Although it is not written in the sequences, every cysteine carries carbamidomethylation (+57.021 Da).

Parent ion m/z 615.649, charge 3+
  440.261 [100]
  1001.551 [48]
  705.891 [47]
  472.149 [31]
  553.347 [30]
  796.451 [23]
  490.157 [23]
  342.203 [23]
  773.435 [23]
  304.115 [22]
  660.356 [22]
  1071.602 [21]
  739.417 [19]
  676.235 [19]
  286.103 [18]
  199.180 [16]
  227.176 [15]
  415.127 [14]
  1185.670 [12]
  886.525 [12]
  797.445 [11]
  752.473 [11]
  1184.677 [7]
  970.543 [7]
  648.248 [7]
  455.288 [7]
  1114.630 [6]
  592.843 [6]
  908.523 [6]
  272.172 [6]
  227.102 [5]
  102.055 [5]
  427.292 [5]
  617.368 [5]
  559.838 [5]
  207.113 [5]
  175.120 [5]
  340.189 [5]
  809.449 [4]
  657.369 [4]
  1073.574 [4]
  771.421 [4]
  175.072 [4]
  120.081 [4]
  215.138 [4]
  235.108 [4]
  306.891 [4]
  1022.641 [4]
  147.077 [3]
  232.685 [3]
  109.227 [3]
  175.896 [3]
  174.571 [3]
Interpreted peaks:
102.055: immonium E
147.077: a2
175.072: b2
175.120: y1
286.103: b3-H2O
304.115: b3
340.189: int(PEL)
592.843: y10++
657.369: y11++
705.891: y12++
752.473: y6
771.421: y13++
970.543: y8
1071.602: y9
1184.677: y10
Interpretation: SSEMPELTSMHTLLLR, high
Chemical formula: C78H133N21O26S2
Monoisotopic mass: 1843.9172 Da
Intensity explained: 24%
Cleavages seen: 9 of 15
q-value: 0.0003
Source protein: Myeloperoxidase (MPO, P05164)
Observed mass: 1843.925 Da

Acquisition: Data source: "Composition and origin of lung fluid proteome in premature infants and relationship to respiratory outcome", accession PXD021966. This one is from Homo sapiens. Conditions of this sample: material: tracheal aspirate; clinical group: intubated premature infant with lung injury. Protease for the digest: trypsin. Instrument: Q Exactive (fragmentation by HCD).